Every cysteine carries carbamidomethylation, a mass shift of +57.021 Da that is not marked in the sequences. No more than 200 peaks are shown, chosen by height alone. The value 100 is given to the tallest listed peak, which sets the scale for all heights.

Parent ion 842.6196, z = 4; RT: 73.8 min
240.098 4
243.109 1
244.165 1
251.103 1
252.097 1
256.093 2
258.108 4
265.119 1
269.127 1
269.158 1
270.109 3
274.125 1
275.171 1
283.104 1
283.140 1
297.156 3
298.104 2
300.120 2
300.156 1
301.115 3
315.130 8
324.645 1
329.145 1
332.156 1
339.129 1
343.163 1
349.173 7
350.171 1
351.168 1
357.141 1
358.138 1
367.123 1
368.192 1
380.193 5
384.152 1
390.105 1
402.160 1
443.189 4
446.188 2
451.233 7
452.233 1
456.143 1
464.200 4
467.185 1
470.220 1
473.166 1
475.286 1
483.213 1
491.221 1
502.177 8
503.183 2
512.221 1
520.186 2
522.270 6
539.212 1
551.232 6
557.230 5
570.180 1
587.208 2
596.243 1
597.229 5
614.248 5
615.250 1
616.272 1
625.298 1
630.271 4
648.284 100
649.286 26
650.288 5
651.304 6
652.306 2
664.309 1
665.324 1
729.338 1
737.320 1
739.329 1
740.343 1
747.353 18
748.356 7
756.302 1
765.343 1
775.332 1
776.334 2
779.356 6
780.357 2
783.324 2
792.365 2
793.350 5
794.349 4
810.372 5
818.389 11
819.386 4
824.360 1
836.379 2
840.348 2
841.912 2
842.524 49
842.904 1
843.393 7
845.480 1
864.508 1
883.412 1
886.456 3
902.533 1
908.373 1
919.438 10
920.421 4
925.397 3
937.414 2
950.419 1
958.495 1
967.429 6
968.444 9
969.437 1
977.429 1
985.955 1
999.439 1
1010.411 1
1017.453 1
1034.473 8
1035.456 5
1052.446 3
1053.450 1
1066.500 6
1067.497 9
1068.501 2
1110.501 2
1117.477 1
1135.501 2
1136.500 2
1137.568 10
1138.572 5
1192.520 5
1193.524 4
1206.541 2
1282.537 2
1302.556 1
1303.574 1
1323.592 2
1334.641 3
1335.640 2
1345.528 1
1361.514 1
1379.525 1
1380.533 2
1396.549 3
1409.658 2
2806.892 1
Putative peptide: NAEQNGPVDGQGDN(+0.98)PGPQAAEQGTDTAVPSDSDK
Conf.: likely, 75%
Close rivals: NAEQNGPVDGQGDNPGPQAAEQGTDTAVPSDSDK via the M+1 peak [long shot, 10%]; NAEQNGPVDGQGDNPGPQ(+0.98)AAEQGTDTAVPSDSDK [long shot, 5%]; NAEQNGPVDGQGDNPGPQAAEQ(+0.98)GTDTAVPSDSDK [long shot, 5%]
Protein match: Heat shock 70 kDa protein 4 (HSPA4, P34932)
Location: 799-832
Taxon: Homo sapiens
Annotated peaks for the leading candidate: internal EQ-H2O (240.098); internal QN (243.109); internal EQ (258.108); internal NGP (269.127); internal N(+0.98)PG (270.109); internal GPQ (283.140); internal PQA (297.156); b(3)-NH3 (298.104); internal PSD (300.120); internal DGQ (301.115); b(3) (315.130); y(6)^2+ (324.645); internal AEQ (329.145); y(3) (349.173); internal DGQG (358.138); internal NGPV (368.192); internal PGPQ (380.193); internal QGTD (402.160); b(4) (443.189); y(4)-H2O (446.188); internal PGPQA (451.233); internal PGPQA M+1 (452.233); y(4) (464.200); internal PSDSD (502.177); internal PSDSD M+1 (503.183); internal PGPQAA (522.270); b(5)-H2O (539.212); y(5) (551.232); b(5) (557.230); b(6)-H2O (596.243); b(6)-NH3 (597.229); b(6) (614.248); b(6) M+1 (615.250); internal PQAAEQ (625.298); y(6)-H2O (630.271); y(6) (648.284); y(6) M+1 (649.286); y(6) M+2 (650.288); y(7)-H2O (729.338); y(7) (747.353); y(7) M+1 (748.356); b(8)-H2O (792.365); b(8)-NH3 (793.350); b(8)-NH3 M+1 (794.349); b(8) (810.372); y(8) (818.389); y(8) M+1 (819.386); b(9)-NH3 (908.373); y(9) (919.438); b(9) (925.397); y(19)^2+ (937.414); y(20)-NH3^2+ (977.429); y(20)^2+ (985.955); y(10)-NH3 (1017.453); y(10) (1034.473); b(11) (1110.501); y(11) (1135.501); y(11) M+1 (1136.500); y(12) (1192.520); y(12) M+1 (1193.524); b(13) (1282.537); y(13)-NH3 (1303.574); b(14)-H2O (1379.525); b(14)-NH3 (1380.533)

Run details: This sample is of Homo sapiens origin. Sample conditions: material: cell line; strain: CAOV3. Proteins were proteolysed with trypsin. Fragmentation method: HCD.